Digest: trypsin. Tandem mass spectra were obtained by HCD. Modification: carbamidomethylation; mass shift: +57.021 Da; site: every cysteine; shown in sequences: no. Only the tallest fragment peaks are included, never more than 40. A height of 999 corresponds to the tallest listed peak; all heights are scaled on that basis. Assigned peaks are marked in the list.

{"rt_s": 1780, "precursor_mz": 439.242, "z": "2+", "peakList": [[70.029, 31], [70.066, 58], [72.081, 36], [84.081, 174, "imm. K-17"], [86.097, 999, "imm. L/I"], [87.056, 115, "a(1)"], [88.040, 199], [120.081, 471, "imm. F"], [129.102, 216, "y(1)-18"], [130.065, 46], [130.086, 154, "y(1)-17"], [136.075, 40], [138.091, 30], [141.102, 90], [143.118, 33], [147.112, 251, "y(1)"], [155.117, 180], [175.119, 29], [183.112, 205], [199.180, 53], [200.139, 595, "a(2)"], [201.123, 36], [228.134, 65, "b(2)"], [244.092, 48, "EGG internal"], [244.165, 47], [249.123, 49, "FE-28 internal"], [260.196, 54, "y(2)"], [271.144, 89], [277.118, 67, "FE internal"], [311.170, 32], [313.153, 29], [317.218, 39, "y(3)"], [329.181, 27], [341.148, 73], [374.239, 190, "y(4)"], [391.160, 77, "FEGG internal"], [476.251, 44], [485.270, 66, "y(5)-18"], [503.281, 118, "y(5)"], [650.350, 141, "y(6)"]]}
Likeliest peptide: NLFEGGIK - 0.99
Mods: none; Formula: C40H64N10O12; Calculated monoisotopic mass: 876.4705 Da; Explained intensity: 73%; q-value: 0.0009